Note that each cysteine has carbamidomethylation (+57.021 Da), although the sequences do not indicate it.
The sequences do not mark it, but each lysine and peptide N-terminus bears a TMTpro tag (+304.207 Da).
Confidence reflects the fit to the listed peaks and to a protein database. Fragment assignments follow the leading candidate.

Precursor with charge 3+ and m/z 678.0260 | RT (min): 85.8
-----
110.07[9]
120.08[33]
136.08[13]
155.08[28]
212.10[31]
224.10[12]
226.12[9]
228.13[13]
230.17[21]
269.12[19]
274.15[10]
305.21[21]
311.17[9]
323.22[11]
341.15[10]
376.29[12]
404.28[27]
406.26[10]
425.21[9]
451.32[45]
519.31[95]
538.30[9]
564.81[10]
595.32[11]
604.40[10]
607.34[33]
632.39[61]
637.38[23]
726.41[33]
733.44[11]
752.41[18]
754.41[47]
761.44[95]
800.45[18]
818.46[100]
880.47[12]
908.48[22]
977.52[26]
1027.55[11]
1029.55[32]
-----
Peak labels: 451.32 is y1+ +K, 637.38 is y3+ +GE, 752.41 is y4+ +N[+0.9840], 880.47 is y6+ +GA, 977.52 is y7+ +P, 607.34 is b4+, 754.41 is b5+ +F, 908.48 is b7+ +PG, 726.41 is a5+, 226.12 is int PGA, 341.15 is int PGAN[+0.9840], 120.08 is imm. F, 305.21 is intact tag
Candidate sequences:
#1 GSTGFPGFPGAN[+0.9840]GEK | 99%
Modified residues: deamidation on N12
Theoretical neutral mass: 2031.0559 Da
Precursor mass error: +0.2 ppm
Bond coverage: 8 of 14
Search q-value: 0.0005
Stretches of unproven order: G1-G4, P6-G7, G10-A11, G13-E14

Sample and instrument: Sample organism: Mus musculus. Conditions of this sample: material: chondrocytes; extract: total protein (unenriched); fraction: 07. Enzymatic digestion was performed using trypsin. Recorded on Orbitrap Fusion Lumos.